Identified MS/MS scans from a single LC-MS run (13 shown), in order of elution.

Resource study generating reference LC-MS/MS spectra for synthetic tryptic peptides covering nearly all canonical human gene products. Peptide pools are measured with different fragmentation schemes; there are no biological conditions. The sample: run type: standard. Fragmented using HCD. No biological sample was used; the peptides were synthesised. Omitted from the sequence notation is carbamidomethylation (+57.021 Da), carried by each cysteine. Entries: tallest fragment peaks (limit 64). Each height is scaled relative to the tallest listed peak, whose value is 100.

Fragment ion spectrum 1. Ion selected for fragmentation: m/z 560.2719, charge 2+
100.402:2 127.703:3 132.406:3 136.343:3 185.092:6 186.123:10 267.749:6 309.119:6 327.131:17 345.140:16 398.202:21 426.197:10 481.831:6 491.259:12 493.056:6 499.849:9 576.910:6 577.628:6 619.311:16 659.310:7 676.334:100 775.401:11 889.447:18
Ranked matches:
  ETNVGQNTTR | 0.99
Precursor error: -2.1 ppm; Intensity explained: 69%; Backbone bonds with an ion: 5 of 9
Peak assignments:
| m/z | ion |
|---|---|
| 327.131 | b3-H2O |
| 345.140 | b3 |
| 426.197 | b4-H2O |
| 491.259 | y4 |
| 619.311 | y5 |
| 659.310 | y6-NH3 |
| 676.334 | y6 |
| 775.401 | y7 |
| 889.447 | y8 |

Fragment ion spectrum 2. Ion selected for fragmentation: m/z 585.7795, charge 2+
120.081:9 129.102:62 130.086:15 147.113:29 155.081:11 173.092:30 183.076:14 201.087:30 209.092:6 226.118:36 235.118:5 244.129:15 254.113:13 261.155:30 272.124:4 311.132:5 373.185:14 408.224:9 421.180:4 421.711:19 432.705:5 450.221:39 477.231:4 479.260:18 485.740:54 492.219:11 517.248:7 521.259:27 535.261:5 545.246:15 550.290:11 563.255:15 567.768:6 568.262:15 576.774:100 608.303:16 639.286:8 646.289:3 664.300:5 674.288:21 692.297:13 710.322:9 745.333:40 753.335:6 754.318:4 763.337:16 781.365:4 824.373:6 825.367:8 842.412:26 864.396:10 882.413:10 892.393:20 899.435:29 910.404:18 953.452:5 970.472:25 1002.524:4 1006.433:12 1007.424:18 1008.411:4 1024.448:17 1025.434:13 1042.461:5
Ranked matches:
  EAAGPHEAFNK | 0.99
Precursor error: -1.8 ppm; Intensity explained: 83%; Backbone bonds with an ion: 10 of 10
Peak assignments:
| m/z | ion |
|---|---|
| 120.081 | immonium F |
| 129.102 | y1-H2O |
| 130.086 | y1-NH3 |
| 147.113 | y1 |
| 155.081 | int GP |
| 173.092 | a2 |
| 183.076 | b2-H2O |
| 201.087 | b2 |
| 226.118 | int AGP |
| 235.118 | int PH |
| 244.129 | a3 |
| 254.113 | b3-H2O |
| 261.155 | y2 |
| 272.124 | b3 |
| 311.132 | b4-H2O |
| 373.185 | y6²⁺ |
| 408.224 | y3 |
| 421.180 | int GPHE |
| 421.711 | y7²⁺ |
| 450.221 | y8²⁺ |
| 477.231 | y9-NH3²⁺ |
| 479.260 | y4 |
| 485.740 | y9²⁺ |
| 521.259 | y10²⁺ |
| 535.261 | a6 |
| 545.246 | b6-H2O |
| 563.255 | b6 |
| 576.774 | p-H2O²⁺ |
| 608.303 | y5 |
| 664.300 | a7 |
| 674.288 | b7-H2O |
| 692.297 | b7 |
| 763.337 | b8 |
| 842.412 | y7 |
| 882.413 | y8-NH3 |
| 892.393 | b9-H2O |
| 899.435 | y8 |
| 910.404 | b9 |
| 953.452 | y9-NH3 |
| 970.472 | y9 |
| 1006.433 | b10-H2O |
| 1007.424 | b10-NH3 |
| 1024.448 | b10 |

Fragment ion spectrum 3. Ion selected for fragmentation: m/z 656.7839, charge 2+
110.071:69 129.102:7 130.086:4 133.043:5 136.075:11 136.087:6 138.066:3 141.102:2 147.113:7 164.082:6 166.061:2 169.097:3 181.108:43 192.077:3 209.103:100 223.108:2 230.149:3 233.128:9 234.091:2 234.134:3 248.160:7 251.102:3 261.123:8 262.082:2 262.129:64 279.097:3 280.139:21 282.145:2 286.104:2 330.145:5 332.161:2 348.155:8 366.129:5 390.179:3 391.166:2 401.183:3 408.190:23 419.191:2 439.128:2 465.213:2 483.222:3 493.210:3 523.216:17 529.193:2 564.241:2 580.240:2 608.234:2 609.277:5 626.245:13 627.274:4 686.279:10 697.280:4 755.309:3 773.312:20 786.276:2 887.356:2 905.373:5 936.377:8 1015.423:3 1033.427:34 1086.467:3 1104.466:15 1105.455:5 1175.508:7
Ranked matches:
  HAAPYSYDCTK | 0.99
Precursor error: -1.6 ppm; Intensity explained: 89%; Backbone bonds with an ion: 10 of 10
Peak assignments:
| m/z | ion |
|---|---|
| 110.071 | immonium H |
| 129.102 | y1-H2O |
| 130.086 | y1-NH3 |
| 133.043 | immonium C(cam) |
| 136.075 | immonium Y |
| 141.102 | int AP-CO |
| 147.113 | y1 |
| 169.097 | int AP |
| 181.108 | a2 |
| 209.103 | b2 |
| 223.108 | int YS-CO |
| 230.149 | y2-H2O |
| 233.128 | int PY-CO |
| 248.160 | y2 |
| 251.102 | int YS |
| 261.123 | int PY |
| 262.129 | b3-H2O |
| 279.097 | int YD |
| 280.139 | b3 |
| 330.145 | int PYS-H2O |
| 332.161 | int APY |
| 348.155 | int PYS |
| 366.129 | int SYD |
| 390.179 | y3-H2O |
| 391.166 | y3-NH3 |
| 408.190 | y3 |
| 419.191 | int APYS |
| 439.128 | int YDC |
| 523.216 | y4 |
| 529.193 | int YSYD |
| 609.277 | b6-H2O |
| 626.245 | int PYSYD |
| 686.279 | y5 |
| 773.312 | y6 |
| 786.276 | int PYSYDC |
| 905.373 | b8 |
| 936.377 | y7 |
| 1015.423 | y8-H2O |
| 1033.427 | y8 |
| 1104.466 | y9 |
| 1175.508 | y10 |

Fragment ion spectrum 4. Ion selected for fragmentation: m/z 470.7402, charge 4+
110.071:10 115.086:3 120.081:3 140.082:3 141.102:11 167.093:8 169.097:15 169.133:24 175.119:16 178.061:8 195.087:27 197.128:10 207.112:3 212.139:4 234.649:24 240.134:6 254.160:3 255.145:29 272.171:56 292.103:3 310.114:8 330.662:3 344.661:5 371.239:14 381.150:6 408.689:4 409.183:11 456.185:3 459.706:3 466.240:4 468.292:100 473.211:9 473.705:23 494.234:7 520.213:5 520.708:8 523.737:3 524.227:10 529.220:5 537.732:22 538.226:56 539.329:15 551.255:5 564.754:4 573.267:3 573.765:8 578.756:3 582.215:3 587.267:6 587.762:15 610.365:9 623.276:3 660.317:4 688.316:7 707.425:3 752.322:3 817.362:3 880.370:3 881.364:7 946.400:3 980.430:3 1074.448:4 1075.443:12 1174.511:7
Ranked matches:
  GHDALGHQEEVPAAPVPR | 0.99
Precursor error: -1.0 ppm; Intensity explained: 68%; Backbone bonds with an ion: 16 of 17
Peak assignments:
| m/z | ion |
|---|---|
| 110.071 | immonium H |
| 141.102 | int PA-CO |
| 167.093 | a2 |
| 169.097 | int PA |
| 169.133 | int VP-CO |
| 175.119 | y1 |
| 195.087 | b2 |
| 197.128 | int VP |
| 234.649 | y4²⁺ |
| 240.134 | int PAA |
| 254.160 | y2-H2O |
| 255.145 | y2-NH3 |
| 272.171 | y2 |
| 292.103 | b3-H2O |
| 310.114 | b3 |
| 344.661 | b7²⁺ |
| 371.239 | y3 |
| 381.150 | b4 |
| 408.689 | b8²⁺ |
| 466.240 | p-H2O⁴⁺ |
| 468.292 | y4 |
| 473.211 | b9²⁺ |
| 494.234 | b5 |
| 529.220 | b10-NH3²⁺ |
| 537.732 | b10²⁺ |
| 539.329 | y5 |
| 551.255 | b6 |
| 578.756 | b11-NH3²⁺ |
| 587.267 | b11²⁺ |
| 610.365 | y6 |
| 660.317 | a7 |
| 688.316 | b7 |
| 707.425 | y7 |
| 1074.448 | b10 |

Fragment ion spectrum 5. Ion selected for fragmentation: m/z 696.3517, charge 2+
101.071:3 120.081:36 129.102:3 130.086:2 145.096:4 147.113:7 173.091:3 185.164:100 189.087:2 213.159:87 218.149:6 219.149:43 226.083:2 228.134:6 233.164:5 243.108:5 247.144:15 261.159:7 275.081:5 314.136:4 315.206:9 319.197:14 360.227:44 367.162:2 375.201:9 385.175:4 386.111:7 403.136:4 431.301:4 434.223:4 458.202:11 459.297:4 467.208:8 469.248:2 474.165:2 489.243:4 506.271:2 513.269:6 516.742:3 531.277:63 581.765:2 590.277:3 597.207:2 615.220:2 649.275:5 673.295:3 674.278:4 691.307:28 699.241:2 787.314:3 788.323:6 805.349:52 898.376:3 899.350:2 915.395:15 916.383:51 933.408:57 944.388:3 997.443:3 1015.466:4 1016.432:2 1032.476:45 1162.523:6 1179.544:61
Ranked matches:
  VIFVQNCPDTAK | 0.99
Precursor error: -1.9 ppm; Intensity explained: 93%; Backbone bonds with an ion: 10 of 11
Peak assignments:
| m/z | ion |
|---|---|
| 101.071 | immonium Q |
| 120.081 | immonium F |
| 129.102 | y1-H2O |
| 130.086 | y1-NH3 |
| 145.096 | int TA-CO |
| 147.113 | y1 |
| 173.091 | int TA |
| 185.164 | a2 |
| 213.159 | b2 |
| 218.149 | y2 |
| 219.149 | int FV-CO |
| 228.134 | int VQ |
| 233.164 | int IF-CO |
| 243.108 | int QN |
| 247.144 | int FV |
| 261.159 | int IF |
| 275.081 | int NC |
| 314.136 | int PDT |
| 319.197 | y3 |
| 360.227 | b3 |
| 375.201 | int FVQ |
| 403.136 | int QNC |
| 431.301 | a4 |
| 434.223 | y4 |
| 458.202 | y8-H2O²⁺ |
| 459.297 | b4 |
| 467.208 | y8²⁺ |
| 474.165 | int CPDT |
| 489.243 | int FVQN |
| 513.269 | y5-H2O |
| 516.742 | y9²⁺ |
| 531.277 | y5 |
| 581.765 | y10-NH3²⁺ |
| 590.277 | y10²⁺ |
| 673.295 | y6-H2O |
| 674.278 | y6-NH3 |
| 691.307 | y6 |
| 788.323 | y7-NH3 |
| 805.349 | y7 |
| 915.395 | y8-H2O |
| 916.383 | y8-NH3 |
| 933.408 | y8 |
| 1032.476 | y9 |
| 1162.523 | y10-NH3 |
| 1179.544 | y10 |

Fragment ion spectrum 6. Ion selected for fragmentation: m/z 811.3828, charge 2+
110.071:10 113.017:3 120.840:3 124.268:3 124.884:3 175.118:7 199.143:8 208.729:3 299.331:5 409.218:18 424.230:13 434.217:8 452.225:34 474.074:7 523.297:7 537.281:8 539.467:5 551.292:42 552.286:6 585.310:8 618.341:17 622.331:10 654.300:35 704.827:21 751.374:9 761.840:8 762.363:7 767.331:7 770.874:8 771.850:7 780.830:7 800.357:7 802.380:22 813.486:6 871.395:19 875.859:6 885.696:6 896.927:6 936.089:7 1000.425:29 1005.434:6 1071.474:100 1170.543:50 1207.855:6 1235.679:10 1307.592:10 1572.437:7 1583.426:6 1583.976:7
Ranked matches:
  VNTHVAEAEFDYAR | 0.99
Precursor error: -1.3 ppm; Intensity explained: 71%; Backbone bonds with an ion: 10 of 13
Peak assignments:
| m/z | ion |
|---|---|
| 110.071 | immonium H |
| 175.118 | y1 |
| 409.218 | y3 |
| 424.230 | a4 |
| 434.217 | b4-H2O |
| 452.225 | b4 |
| 523.297 | a5 |
| 551.292 | b5 |
| 622.331 | b6 |
| 654.300 | y11²⁺ |
| 704.827 | y12²⁺ |
| 751.374 | b7 |
| 761.840 | y13²⁺ |
| 800.357 | y6 |
| 802.380 | p-H2O²⁺ |
| 871.395 | y7 |
| 1000.425 | y8 |
| 1071.474 | y9 |
| 1170.543 | y10 |
| 1307.592 | y11 |

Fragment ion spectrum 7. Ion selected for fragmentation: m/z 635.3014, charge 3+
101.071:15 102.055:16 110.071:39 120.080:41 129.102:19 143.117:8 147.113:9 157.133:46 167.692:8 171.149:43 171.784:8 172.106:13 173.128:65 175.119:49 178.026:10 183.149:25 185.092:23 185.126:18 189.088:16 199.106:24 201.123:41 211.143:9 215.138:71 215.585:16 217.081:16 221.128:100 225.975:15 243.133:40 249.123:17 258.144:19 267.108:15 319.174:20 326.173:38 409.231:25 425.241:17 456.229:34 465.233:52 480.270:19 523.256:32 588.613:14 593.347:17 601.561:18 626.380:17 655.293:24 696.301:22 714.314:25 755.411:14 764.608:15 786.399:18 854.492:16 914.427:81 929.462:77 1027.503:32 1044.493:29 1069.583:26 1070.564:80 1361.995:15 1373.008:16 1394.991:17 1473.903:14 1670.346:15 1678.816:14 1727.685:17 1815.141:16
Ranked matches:
  TFQADSPLDPATHGGAYR | 0.90
Precursor error: -1.9 ppm; Intensity explained: 30%; Backbone bonds with an ion: 5 of 17
Peak assignments:
| m/z | ion |
|---|---|
| 101.071 | immonium Q |
| 110.071 | immonium H |
| 120.080 | immonium F |
| 175.119 | y1 |
| 221.128 | a2 |
| 249.123 | b2 |
| 326.173 | int PLD |
| 456.229 | y9-H2O²⁺ |
| 465.233 | y9²⁺ |
| 523.256 | y5 |
| 929.462 | y9 |
| 1044.493 | y10 |

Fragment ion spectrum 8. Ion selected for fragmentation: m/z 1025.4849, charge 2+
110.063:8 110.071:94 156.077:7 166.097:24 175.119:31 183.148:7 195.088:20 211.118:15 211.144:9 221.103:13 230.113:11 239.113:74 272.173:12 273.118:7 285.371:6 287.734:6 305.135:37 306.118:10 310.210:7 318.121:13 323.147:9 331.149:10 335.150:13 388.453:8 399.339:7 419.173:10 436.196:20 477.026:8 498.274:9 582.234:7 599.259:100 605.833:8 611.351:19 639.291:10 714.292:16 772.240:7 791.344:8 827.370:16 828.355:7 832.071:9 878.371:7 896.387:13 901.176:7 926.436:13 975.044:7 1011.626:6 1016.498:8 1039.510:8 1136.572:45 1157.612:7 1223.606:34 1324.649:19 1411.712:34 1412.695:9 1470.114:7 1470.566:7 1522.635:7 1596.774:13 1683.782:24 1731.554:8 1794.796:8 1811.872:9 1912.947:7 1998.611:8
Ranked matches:
  HTQSGQSTSPLVIDYTCR | 0.99
Precursor error: -1.6 ppm; Intensity explained: 68%; Backbone bonds with an ion: 15 of 17
Peak assignments:
| m/z | ion |
|---|---|
| 110.071 | immonium H |
| 175.119 | y1 |
| 183.148 | int PL-CO |
| 211.118 | a2 |
| 211.144 | int PL |
| 221.103 | b2-H2O |
| 230.113 | int TQ |
| 239.113 | b2 |
| 273.118 | int QSG |
| 310.210 | int PLV |
| 318.121 | y2-NH3 |
| 335.150 | y2 |
| 419.173 | y3-NH3 |
| 436.196 | y3 |
| 582.234 | y4-NH3 |
| 599.259 | y4 |
| 639.291 | b6 |
| 714.292 | y5 |
| 827.370 | b8 |
| 896.387 | b9-H2O |
| 926.436 | y7 |
| 1016.498 | p-H2O²⁺ |
| 1039.510 | y8 |
| 1136.572 | y9 |
| 1223.606 | b12 |
| 1324.649 | y11 |
| 1411.712 | y12 |
| 1596.774 | y14 |
| 1683.782 | y15 |
| 1811.872 | y16 |

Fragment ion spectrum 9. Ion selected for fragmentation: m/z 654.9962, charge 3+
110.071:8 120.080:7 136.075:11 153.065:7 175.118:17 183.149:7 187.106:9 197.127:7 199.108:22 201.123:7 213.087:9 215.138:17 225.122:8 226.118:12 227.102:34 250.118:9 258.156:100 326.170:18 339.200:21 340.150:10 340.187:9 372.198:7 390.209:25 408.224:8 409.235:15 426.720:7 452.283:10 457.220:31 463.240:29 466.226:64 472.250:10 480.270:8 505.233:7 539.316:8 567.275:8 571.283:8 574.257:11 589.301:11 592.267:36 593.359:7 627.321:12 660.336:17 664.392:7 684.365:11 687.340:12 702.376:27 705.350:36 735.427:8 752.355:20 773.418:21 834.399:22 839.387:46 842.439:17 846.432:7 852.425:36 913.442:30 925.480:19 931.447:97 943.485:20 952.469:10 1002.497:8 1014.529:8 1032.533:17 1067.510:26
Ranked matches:
  IPQISYASTAPELSDNTR | 0.99
Precursor error: -1.4 ppm; Intensity explained: 65%; Backbone bonds with an ion: 12 of 17
Peak assignments:
| m/z | ion |
|---|---|
| 136.075 | immonium Y |
| 175.118 | y1 |
| 183.149 | a2 |
| 199.108 | int PE-CO |
| 201.123 | int IS |
| 226.118 | int PQ |
| 227.102 | int PE |
| 258.156 | y2-H2O |
| 339.200 | b3 |
| 340.187 | int PEL |
| 372.198 | y3-H2O |
| 390.209 | y3 |
| 452.283 | b4 |
| 457.220 | y8-H2O²⁺ |
| 466.226 | y8²⁺ |
| 505.233 | y4 |
| 539.316 | b5 |
| 574.257 | y5-H2O |
| 592.267 | y5 |
| 660.336 | int PQISYA |
| 684.365 | b6-H2O |
| 687.340 | y6-H2O |
| 702.376 | b6 |
| 705.350 | y6 |
| 773.418 | b7 |
| 834.399 | y7 |
| 842.439 | b8-H2O |
| 913.442 | y8-H2O |
| 931.447 | y8 |
| 943.485 | b9-H2O |
| 1014.529 | b10-H2O |
| 1032.533 | b10 |

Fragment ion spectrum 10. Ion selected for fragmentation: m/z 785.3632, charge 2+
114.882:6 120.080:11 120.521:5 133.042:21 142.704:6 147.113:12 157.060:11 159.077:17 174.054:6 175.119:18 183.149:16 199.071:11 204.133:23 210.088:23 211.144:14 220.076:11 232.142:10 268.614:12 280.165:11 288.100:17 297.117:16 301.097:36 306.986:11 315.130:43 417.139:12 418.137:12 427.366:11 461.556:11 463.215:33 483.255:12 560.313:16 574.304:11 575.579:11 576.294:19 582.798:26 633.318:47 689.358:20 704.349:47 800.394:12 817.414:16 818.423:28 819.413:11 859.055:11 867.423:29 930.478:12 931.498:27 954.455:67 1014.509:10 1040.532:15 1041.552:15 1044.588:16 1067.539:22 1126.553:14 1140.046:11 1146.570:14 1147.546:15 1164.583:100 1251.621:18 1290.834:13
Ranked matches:
  ASCSPLSYAGLGSDGK | 0.99
Precursor error: -1.4 ppm; Intensity explained: 51%; Backbone bonds with an ion: 12 of 15
Peak assignments:
| m/z | ion |
|---|---|
| 133.042 | immonium C(cam) |
| 147.113 | y1 |
| 159.077 | b2 |
| 183.149 | int PL-CO |
| 204.133 | y2 |
| 211.144 | int PL |
| 301.097 | b3-H2O |
| 463.215 | y5 |
| 576.294 | y6 |
| 582.798 | y12²⁺ |
| 633.318 | y7 |
| 704.349 | y8 |
| 867.423 | y9 |
| 954.455 | y10 |
| 1067.539 | y11 |
| 1146.570 | y12-H2O |
| 1147.546 | y12-NH3 |
| 1164.583 | y12 |
| 1251.621 | y13 |

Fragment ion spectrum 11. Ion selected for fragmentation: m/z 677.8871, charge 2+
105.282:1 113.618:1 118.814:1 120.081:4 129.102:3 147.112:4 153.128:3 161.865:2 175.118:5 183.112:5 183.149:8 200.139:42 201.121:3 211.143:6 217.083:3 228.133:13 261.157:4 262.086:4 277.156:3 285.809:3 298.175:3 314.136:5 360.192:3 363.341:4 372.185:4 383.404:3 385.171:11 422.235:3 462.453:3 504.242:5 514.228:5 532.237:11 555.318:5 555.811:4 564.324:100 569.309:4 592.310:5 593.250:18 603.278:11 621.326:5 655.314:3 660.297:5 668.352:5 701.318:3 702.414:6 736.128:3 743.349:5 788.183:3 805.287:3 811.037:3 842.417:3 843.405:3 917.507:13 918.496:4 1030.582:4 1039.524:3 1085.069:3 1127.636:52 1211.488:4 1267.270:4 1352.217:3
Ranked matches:
  NIPLSQSLIQNK | 0.99
Precursor error: -1.5 ppm; Intensity explained: 60%; Backbone bonds with an ion: 6 of 11
Peak assignments:
| m/z | ion |
|---|---|
| 129.102 | y1-H2O |
| 147.112 | y1 |
| 183.112 | int LS-H2O |
| 183.149 | int IP-CO |
| 200.139 | a2 |
| 201.121 | int LS |
| 211.143 | int IP |
| 228.133 | b2 |
| 261.157 | y2 |
| 298.175 | int PLS |
| 372.185 | y3-NH3 |
| 555.318 | y10-H2O²⁺ |
| 555.811 | y10-NH3²⁺ |
| 564.324 | y10²⁺ |
| 702.414 | y6 |
| 917.507 | y8 |
| 1030.582 | y9 |
| 1127.636 | y10 |

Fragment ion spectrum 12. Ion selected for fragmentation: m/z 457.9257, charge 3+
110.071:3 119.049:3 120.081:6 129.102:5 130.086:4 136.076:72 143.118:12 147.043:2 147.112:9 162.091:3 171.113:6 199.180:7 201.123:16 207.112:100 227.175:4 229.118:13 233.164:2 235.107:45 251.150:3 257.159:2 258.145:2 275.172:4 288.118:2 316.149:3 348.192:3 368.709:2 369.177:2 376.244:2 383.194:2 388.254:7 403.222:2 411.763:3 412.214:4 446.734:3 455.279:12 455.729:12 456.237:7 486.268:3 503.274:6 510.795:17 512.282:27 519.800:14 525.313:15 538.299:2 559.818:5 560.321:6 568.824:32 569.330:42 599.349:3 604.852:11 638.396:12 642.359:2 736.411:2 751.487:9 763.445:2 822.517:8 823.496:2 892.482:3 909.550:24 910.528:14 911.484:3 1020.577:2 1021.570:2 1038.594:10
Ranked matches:
  YAVESALLHLQK | 0.99
Precursor error: -0.4 ppm; Intensity explained: 75%; Backbone bonds with an ion: 11 of 11
Peak assignments:
| m/z | ion |
|---|---|
| 110.071 | immonium H |
| 129.102 | y1-H2O |
| 130.086 | y1-NH3 |
| 136.076 | immonium Y |
| 143.118 | int AV-CO |
| 147.112 | y1 |
| 171.113 | int AV |
| 199.180 | int LL-CO |
| 201.123 | int VE-CO |
| 207.112 | a2 |
| 227.175 | int LL |
| 229.118 | int VE |
| 235.107 | b2 |
| 251.150 | int LH |
| 257.159 | y2-H2O |
| 258.145 | y2-NH3 |
| 275.172 | y2 |
| 288.118 | int ESA |
| 316.149 | int VES |
| 376.244 | y6²⁺ |
| 388.254 | y3 |
| 411.763 | y7²⁺ |
| 455.279 | y8²⁺ |
| 510.795 | y9-H2O²⁺ |
| 519.800 | y9²⁺ |
| 525.313 | y4 |
| 569.330 | y10²⁺ |
| 604.852 | y11²⁺ |
| 638.396 | y5 |
| 751.487 | y6 |
| 822.517 | y7 |
| 909.550 | y8 |
| 1020.577 | y9-H2O |
| 1021.570 | y9-NH3 |
| 1038.594 | y9 |

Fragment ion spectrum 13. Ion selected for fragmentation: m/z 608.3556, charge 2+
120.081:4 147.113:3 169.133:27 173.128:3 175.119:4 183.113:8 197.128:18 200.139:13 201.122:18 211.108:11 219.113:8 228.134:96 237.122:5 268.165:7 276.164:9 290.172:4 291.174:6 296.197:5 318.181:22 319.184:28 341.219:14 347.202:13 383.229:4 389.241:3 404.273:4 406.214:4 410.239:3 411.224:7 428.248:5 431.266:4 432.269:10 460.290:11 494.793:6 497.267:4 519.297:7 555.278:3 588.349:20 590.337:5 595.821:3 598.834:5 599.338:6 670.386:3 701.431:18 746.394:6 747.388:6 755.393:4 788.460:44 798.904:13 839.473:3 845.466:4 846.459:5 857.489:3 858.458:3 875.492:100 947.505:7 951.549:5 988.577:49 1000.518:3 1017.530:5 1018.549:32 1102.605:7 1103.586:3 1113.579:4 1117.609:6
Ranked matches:
  LNISSLQIATR | 0.99
Precursor error: -1.3 ppm; Intensity explained: 61%; Backbone bonds with an ion: 10 of 10
Peak assignments:
| m/z | ion |
|---|---|
| 173.128 | int IS-CO |
| 175.119 | y1 |
| 183.113 | int IS-H2O |
| 200.139 | a2 |
| 201.122 | int IS |
| 211.108 | b2-NH3 |
| 228.134 | b2 |
| 276.164 | y2 |
| 341.219 | b3 |
| 347.202 | y3 |
| 410.239 | b4-H2O |
| 411.224 | b4-NH3 |
| 428.248 | b4 |
| 460.290 | y4 |
| 494.793 | y9²⁺ |
| 497.267 | b5-H2O |
| 588.349 | y5 |
| 701.431 | y6 |
| 788.460 | y7 |
| 857.489 | y8-H2O |
| 858.458 | y8-NH3 |
| 875.492 | y8 |
| 988.577 | y9 |
| 1102.605 | y10 |